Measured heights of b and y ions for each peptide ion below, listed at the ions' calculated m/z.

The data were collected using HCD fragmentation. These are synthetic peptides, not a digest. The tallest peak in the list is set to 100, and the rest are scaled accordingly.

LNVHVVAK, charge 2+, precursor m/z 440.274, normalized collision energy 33
147.113 74 y1
218.150 46 y2
228.134 100 b2
277.176 20 y5++
317.218 51 y3
326.711 13 y6++
327.203 9 b3
331.703 14 b6++
383.732 31 y7++
416.287 46 y4
464.262 39 b4
553.346 89 y5
563.330 52 b5
652.414 55 y6
662.398 27 b6
733.436 6 b7
766.457 50 y7

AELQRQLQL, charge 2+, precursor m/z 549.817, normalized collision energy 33
132.102 17 y1
201.087 100 b2
260.160 19 y2
299.669 2 b5++
314.171 9 b3
363.698 15 b6++
373.245 2 y3
393.235 2 y6++
420.240 8 b7++
442.230 3 b4
449.777 3 y7++
484.270 3 b8++
598.331 30 b5
657.404 40 y5
726.389 74 b6
785.463 65 y6
839.473 94 b7
898.547 85 y7
967.532 27 b8
1027.589 4 y8

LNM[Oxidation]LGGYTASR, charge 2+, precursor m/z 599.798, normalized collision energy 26
175.119 13 y1
228.134 23 b2
262.151 6 y2
333.188 5 y3
375.170 41 b3
434.236 13 y4
486.234 22 y9++
488.254 10 b4
543.256 15 y10++
545.275 2 b5
597.299 7 y5
654.321 20 y6
711.342 100 y7
824.426 49 y8
971.461 23 y9

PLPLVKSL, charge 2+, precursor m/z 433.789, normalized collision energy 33
132.102 7 y1
211.144 100 b2
219.134 8 y2
308.197 2 b3
328.721 51 y6++
347.229 48 y3
385.263 1 y7++
421.281 2 b4
446.297 27 y4
520.349 2 b5
559.381 12 y5
656.434 69 y6
769.518 4 y7